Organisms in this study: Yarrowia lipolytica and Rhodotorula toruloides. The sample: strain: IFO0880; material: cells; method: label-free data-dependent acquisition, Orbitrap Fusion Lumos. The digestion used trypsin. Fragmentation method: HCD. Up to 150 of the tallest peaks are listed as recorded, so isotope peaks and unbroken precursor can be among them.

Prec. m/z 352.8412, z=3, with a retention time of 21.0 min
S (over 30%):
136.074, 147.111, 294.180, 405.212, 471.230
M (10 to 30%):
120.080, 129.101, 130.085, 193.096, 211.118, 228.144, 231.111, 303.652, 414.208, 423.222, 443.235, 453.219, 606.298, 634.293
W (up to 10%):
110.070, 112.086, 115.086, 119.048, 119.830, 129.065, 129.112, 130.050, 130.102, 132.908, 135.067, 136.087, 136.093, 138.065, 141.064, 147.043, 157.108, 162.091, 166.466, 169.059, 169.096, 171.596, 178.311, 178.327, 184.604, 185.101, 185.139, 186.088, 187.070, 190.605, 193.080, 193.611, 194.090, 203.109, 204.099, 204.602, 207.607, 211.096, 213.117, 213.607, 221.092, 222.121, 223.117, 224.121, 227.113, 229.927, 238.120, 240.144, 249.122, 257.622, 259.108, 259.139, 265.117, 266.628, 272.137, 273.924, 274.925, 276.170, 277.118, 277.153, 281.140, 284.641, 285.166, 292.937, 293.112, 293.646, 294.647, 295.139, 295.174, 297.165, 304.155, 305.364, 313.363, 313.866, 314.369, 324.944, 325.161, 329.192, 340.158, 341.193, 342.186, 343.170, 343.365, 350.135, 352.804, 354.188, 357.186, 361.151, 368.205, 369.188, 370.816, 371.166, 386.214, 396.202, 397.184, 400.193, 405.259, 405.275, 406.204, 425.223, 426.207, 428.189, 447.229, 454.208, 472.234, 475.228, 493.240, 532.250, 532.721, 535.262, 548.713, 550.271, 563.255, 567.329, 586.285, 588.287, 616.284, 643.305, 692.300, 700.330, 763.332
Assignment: AREGGYEFK, 99%
Formula: C47H69N13O15
Calculated monoisotopic mass: 1055.5036 Da
Matched intensity: 75%
Cleavages seen: 8 of 8
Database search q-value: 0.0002
Precursor neutral mass: 1055.502 Da
Order not shown by the fragments: none
Explained peaks:
112.086	imm. R-NH3
120.080	imm. F
129.101	y1-H2O
129.112	imm. R
130.085	y1-NH3
136.074	imm. Y
147.111	y1
169.059	internal EG-H2O
187.070	internal EG
193.096	internal GY-CO
203.109	y3-H2O^2
207.607	b4^2
211.118	b2-NH3
221.092	internal GY
227.113	b5-H2O^2
228.144	b2
249.122	internal EF-CO
259.108	internal EF-H2O
265.117	internal YE-CO
276.170	y2-H2O
277.118	internal EF
277.153	y2-NH3
284.641	y4-H2O^2
293.112	internal YE
293.646	y4^2
294.180	y2
325.161	internal REG-H2O
329.192	a3
340.158	b3-NH3
343.170	internal REG
350.135	internal GYE
357.186	b3
386.214	a4
396.202	b4-H2O
397.184	b4-NH3
400.193	internal REGG
405.212	y3-H2O
414.208	b4
423.222	y3
443.235	a5
453.219	b5-H2O
454.208	b5-NH3
471.230	b5
472.234	b5 13C
493.240	y8^2
586.285	y4
606.298	a6
616.284	b6-H2O
634.293	b6
643.305	y5
700.330	y6
763.332	b7